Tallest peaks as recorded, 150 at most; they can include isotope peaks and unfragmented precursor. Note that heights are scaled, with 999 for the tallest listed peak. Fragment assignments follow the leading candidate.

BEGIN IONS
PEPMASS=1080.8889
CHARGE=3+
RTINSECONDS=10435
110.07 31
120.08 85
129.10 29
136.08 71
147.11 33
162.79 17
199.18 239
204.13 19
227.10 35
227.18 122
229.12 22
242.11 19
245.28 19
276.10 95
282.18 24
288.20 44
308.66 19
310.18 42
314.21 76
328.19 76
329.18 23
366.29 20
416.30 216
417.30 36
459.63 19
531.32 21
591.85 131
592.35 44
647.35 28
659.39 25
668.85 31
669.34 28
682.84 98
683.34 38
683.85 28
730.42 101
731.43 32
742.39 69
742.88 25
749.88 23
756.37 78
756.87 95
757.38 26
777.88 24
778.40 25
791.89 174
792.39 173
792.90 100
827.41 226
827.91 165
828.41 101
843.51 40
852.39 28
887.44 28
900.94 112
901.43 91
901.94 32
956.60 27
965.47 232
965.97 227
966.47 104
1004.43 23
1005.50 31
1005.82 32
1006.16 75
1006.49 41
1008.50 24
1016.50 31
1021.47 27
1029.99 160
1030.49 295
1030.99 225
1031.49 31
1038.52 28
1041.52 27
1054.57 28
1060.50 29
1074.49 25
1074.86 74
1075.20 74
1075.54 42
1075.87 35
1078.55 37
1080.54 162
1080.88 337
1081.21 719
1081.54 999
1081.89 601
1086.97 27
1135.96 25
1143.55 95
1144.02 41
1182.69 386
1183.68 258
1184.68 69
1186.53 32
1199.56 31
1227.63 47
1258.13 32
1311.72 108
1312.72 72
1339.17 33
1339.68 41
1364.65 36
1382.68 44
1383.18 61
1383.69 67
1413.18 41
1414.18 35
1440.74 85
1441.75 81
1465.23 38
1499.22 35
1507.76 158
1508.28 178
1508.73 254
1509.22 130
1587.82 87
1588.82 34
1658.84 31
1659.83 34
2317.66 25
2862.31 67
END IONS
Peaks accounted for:
147.11  y_1+
416.30  y_3+
531.32  y_4+
659.39  y_5+
730.42  y_6+
843.51  y_7+
956.60  y_8+
1182.69  y_10+
591.85  y_10++
1311.72  y_11+
1587.82  y_13+
1658.84  y_14+
1339.17  y_23++
1382.68  y_24++
1507.76  y_26++
1005.50  y_26+++
227.18  b_2+
314.21  b_3+
1227.63  b_11+
1364.65  b_12+
682.84  b_12++
756.37  b_13++
791.89  b_14++
827.41  b_15++
900.94  b_16++
965.47  b_17++
1029.99  b_18++
1199.56  b_21++
1413.18  b_25++
129.10  y_1-H2O+
647.35  y_11-H2O++
1499.22  y_26-NH3++
1021.47  b_18-NH3++
199.18  a_2+
1074.86  precursor-H2O+++
227.10  int(EP)
229.12  int(DI)
110.07  imm(H)
120.08  imm(F)
136.08  imm(Y)
592.35  y_10++ M+1
683.34  b_12++ M+1
731.43  y_6+ M+1
756.87  b_13++ M+1
792.39  b_14++ M+1
792.90  b_14++ M+2
827.91  b_15++ M+1
828.41  b_15++ M+2
965.97  b_17++ M+1
966.47  b_17++ M+2
1030.49  b_18++ M+1
1030.99  b_18++ M+2
1031.49  b_18++ M+3
1075.20  precursor-H2O+++ M+1
1075.54  precursor-H2O+++ M+2
1075.87  precursor-H2O+++ M+3
1312.72  y_11+ M+1
1339.68  y_23++ M+1
1383.18  y_24++ M+1
1383.69  y_24++ M+2
1588.82  y_13+ M+1
Matches:
  LISYSYMVRGGHFAAFEEPELLAQDIRK (prob. 99%)
PTMs: none
Elemental formula: C148H226N38O42S
Monoisotopic mass: 3239.6438 Da
Backbone bonds with an ion: 19 of 27
Measured neutral mass: 3239.645 Da
Order not shown by the fragments: Y6-G11, P19-E20, I26-R27

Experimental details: The sample analysed here came from Homo sapiens. Conditions of this sample: method: Q Exactive, LC-MS/MS. Digestion of the proteins employed trypsin. Fragmentation used: HCD.